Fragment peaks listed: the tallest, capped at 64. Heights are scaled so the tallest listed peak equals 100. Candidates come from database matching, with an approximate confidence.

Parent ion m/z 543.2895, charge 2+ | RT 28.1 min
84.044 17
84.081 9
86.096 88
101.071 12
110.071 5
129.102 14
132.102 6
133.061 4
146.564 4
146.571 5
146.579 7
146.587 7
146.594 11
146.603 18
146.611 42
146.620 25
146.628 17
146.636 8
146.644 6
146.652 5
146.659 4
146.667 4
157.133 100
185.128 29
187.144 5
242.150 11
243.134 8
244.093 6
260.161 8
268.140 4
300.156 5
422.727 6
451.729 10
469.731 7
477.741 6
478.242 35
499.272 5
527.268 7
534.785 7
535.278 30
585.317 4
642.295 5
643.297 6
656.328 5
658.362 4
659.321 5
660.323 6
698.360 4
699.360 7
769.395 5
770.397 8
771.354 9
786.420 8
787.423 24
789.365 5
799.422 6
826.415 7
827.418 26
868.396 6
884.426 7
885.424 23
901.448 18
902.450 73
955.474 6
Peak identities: 84.044: Q-17 immonium; 86.096: L/I immonium; 101.071: Q immonium; 132.102: y1; 157.133: a2; 185.128: b2; 242.150: y2-18; 243.134: y2-17; 260.161: y2; 300.156: b3; 477.741: b8^2; 527.268: internal QRNQ; 658.362: y5; 698.360: b6; 769.395: y6-17; 786.420: y6; 826.415: b7; 884.426: y7-17; 901.448: y7
Best hit: AIDQRNQQL 99%
Molecular formula: C44H76N16O16 | Precursor error: +1.8 ppm | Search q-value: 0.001 | Source protein: Mediator of RNA polymerase II transcription subunit 22 (MED22, Q15528) | Position in protein: 97-105 | Organism: Homo sapiens | Neutral mass: 1084.564 Da

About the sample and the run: Taxon: Homo sapiens. Recorded for this sample: run type: fraction series; strain: SK-N-MC expressing HLA-A*02:01; material: cells; health: Ewing sarcoma; treatment: interferon gamma; dose: 100 IU/mL; time: 24 h; extract: HLA class I peptides (bb7.2 immunoprecipitation); fraction: 10. A protease was not used on the sample before the peptides were measured. Mass spectrometer Orbitrap Fusion, fragmentation HCD.